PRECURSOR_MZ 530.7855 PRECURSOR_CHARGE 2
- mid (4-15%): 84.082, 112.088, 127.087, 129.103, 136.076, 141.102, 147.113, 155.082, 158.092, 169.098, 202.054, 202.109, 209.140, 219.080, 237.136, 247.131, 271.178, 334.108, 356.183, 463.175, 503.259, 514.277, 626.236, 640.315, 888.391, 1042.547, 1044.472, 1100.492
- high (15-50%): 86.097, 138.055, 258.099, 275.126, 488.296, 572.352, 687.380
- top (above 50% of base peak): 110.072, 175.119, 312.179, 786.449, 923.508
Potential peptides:
- HHVDVGQIR, 0.99
Modified residues: none; Calculated mass: 1059.5574 Da; Error: -0.9 ppm; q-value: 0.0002; Precursor neutral mass: 1059.556 Da; Residues the ladder does not order: V5-I8
Identified fragments: y1 175.12, y5 572.35, y6 687.38, y7 786.45, y8 923.51, b2 275.13, y1-NH3 158.09, y2-NH3 271.18, b3-H2O 356.18, a2 247.13, int. HV-CO 209.14, int. HV 237.14, imm L/I 86.10, imm H 110.07, imm R-NH3 112.09

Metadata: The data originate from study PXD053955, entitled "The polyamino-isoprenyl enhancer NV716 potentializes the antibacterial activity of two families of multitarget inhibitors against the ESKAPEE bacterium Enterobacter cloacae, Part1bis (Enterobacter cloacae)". Species of origin: Enterobacter cloacae. Sample details: strain: ATCC 23355; material: cell lysate; extract: streptavidin enrichment of click-labelled proteins. For digestion, trypsin was used. Acquisition was done on Q Exactive Plus. Note that fragments of known charge are reported as if singly charged.